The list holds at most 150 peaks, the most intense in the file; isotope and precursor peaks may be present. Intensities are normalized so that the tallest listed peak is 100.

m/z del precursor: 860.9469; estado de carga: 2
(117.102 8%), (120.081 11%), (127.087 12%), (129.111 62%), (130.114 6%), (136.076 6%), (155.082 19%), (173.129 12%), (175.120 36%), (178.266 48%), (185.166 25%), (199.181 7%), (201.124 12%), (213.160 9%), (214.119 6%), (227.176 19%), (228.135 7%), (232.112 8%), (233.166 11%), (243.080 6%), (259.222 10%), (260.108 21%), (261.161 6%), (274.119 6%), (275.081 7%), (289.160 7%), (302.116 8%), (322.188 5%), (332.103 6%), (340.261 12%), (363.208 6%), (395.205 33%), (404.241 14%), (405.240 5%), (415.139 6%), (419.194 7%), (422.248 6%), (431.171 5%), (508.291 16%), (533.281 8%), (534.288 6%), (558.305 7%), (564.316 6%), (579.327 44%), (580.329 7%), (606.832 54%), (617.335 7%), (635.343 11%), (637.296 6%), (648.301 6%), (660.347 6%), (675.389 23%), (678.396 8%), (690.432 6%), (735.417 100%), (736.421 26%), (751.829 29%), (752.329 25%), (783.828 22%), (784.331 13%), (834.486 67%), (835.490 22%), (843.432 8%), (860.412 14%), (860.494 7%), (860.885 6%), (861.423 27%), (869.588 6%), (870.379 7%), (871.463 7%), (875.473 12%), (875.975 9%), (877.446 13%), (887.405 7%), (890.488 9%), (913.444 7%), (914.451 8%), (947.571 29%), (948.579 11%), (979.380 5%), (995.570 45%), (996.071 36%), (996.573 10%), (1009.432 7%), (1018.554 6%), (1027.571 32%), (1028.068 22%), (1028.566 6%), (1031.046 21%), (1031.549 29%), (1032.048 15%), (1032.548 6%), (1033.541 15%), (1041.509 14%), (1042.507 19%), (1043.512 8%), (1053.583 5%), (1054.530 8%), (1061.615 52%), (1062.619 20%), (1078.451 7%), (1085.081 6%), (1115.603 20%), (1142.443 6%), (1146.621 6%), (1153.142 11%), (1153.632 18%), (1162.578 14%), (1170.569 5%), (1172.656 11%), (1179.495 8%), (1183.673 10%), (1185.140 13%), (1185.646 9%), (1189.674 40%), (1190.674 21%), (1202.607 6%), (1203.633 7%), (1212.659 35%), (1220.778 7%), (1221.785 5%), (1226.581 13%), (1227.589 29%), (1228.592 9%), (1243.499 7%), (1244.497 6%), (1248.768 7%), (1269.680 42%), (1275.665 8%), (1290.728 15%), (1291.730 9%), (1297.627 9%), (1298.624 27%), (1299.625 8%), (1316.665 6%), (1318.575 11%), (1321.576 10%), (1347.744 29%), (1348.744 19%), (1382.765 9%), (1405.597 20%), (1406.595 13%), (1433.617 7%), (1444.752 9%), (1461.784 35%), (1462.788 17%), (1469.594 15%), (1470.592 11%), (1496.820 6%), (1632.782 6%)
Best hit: VC[+57.0215]NGTQNLVGVAIGYR (99%)
Mass error: +3.8 ppm
Matched intensity: 33%
Bond coverage: 13 of 15
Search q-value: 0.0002
Protein match: Hypothetical conserved membrane protein (RHE_CH03543, Q2K4D7)
Protein positions: 45-60
Protein's organism: Rhizobium etli
Neutral mass: 1719.879 Da
Stretches of unproven order: V1-C2, G14-Y15
Annotated peaks:
136.08 → imm Y
175.12 → y(1)
228.14 → int GVA
232.11 → a(2)
260.11 → b(2)
332.10 → int C[+57.0215]NG
395.21 → y(3)
431.17 → b(4)
508.29 → y(4)
579.33 → y(5)
580.33 → y(5) isotope
678.40 → y(6)
735.42 → y(7)
736.42 → y(7) isotope
834.49 → y(8)
835.49 → y(8) isotope
870.38 → b(8)-17
887.41 → b(8)
947.57 → y(9)
948.58 → y(9) isotope
1061.62 → y(10)
1062.62 → y(10) isotope
1172.66 → y(11)-17
1189.67 → y(11)
1190.67 → y(11) isotope
1290.73 → y(12)
1291.73 → y(12) isotope
1347.74 → y(13)
1348.74 → y(13) isotope
1444.75 → y(14)-17
1461.78 → y(14)
1462.79 → y(14) isotope

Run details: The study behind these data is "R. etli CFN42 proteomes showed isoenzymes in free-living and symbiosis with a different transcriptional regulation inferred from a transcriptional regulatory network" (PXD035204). The sample was taken from Rhizobium etli CFN 42. Proteins were subjected to digestion with trypsin. Precursors were fragmented using HCD; instrument: LTQ.